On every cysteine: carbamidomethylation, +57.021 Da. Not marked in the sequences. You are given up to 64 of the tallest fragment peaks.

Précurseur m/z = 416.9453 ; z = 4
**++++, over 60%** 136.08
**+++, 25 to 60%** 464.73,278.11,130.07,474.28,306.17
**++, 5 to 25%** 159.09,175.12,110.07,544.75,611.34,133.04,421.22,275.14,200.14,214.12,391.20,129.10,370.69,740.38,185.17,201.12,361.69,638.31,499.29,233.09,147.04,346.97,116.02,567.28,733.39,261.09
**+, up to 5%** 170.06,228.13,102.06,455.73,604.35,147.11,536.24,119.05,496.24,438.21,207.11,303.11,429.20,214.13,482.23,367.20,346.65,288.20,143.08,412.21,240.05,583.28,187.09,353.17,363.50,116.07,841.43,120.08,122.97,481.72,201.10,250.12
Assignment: YNIWCSTEHGNKR, probability 0.99
Chemical formula: C71H105N23O22S; Error: -0.3 ppm; Cleavages seen: 9 of 12; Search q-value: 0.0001; Protein match: YTH domain-containing family protein 2 (Ythdf2, Q91YT7); Residues: 429-441; Organism: Mus musculus; Neutral mass: 1663.752 Da
Assignments:
175.12 y1
474.28 y4
611.34 y5
306.17 y5^2
740.38 y6
370.69 y6^2
841.43 y7
421.22 y7^2
464.73 y8^2
544.75 y9^2
363.50 y9^3
278.11 b2
391.20 b3
361.69 y6-H2O^2
412.21 y7-H2O^2
455.73 y8-H2O^2
536.24 y9-NH3^2
261.09 b2-NH3
250.12 a2
200.14 int. NI-CO
228.13 int. NI
102.06 immonium E
110.07 immonium H
133.04 immonium C(cam)
136.08 immonium Y
159.09 immonium W

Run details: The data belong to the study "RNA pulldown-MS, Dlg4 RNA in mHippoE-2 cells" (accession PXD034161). The sample was prepared from Mus musculus. Sample conditions: strain: mHippoE-2; material: hippocampal cell line lysate; extract: RNA pulldown, streptavidin-agarose, biotin elution. Proteins were digested with trypsin. For these measurements the instrument was Q Exactive HF.